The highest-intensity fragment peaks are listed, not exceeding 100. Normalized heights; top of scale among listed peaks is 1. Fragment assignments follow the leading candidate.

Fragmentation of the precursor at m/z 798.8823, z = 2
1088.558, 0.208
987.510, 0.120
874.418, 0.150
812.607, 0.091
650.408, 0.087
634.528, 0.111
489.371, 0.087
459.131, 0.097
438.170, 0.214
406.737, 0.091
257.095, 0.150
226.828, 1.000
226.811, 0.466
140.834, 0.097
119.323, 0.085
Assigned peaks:
* 874.418 = y8
* 987.510 = y9 +L
* 1088.558 = y10 +T
* 438.170 = b3 +[Acetyl]-TMY
* 257.095 = b2-H2O
Top hit: [Acetyl]-TMYATLEEAIDAAR, probability 0.90
Mods: acetylation on the N-terminus | Monoisotopic mass: 1595.7501 Da | Precursor error: -0.0 ppm | Intensity explained: 28% | Bonds covered: 4 of 13 | Order taken from the database: T1-Y3, E7-R14

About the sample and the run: Enzymatic digestion was performed using trypsin. Mass spectrometer used: Orbitrap Fusion Lumos.